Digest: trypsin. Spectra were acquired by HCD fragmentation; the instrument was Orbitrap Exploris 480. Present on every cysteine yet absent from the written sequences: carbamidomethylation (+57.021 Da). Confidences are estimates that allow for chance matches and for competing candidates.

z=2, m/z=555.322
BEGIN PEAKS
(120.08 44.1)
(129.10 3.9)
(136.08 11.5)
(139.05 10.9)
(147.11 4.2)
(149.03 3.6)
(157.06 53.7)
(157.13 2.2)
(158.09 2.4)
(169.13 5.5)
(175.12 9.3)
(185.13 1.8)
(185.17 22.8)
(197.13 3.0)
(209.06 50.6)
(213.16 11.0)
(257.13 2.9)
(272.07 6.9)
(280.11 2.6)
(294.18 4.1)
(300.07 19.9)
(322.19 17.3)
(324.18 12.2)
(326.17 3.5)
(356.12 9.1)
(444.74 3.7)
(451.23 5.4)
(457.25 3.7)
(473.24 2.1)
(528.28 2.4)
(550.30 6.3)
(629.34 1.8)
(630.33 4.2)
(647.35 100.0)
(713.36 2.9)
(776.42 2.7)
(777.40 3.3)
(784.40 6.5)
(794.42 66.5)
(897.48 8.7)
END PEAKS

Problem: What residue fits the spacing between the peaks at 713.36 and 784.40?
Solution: Between the peaks lies a gap of 71.04, matching alanine (A), for which the residue mass is 71.04.

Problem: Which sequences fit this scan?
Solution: LVLANAAYFK
Estimated confidence: 99%

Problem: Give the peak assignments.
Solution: Imm-F (120.08) | a(2) (185.17) | Imm-Y (136.08) | b(2) (213.16) | y(8) (897.48) | y(7) (784.40) | y(1) (147.11) | y(2) (294.18) | y(1)-H2O (129.10) | y(3) (457.25) | y(6) (713.36) | internal-ANA (257.13) | y(4) (528.28)

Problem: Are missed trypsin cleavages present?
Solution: Missed cleavages: none.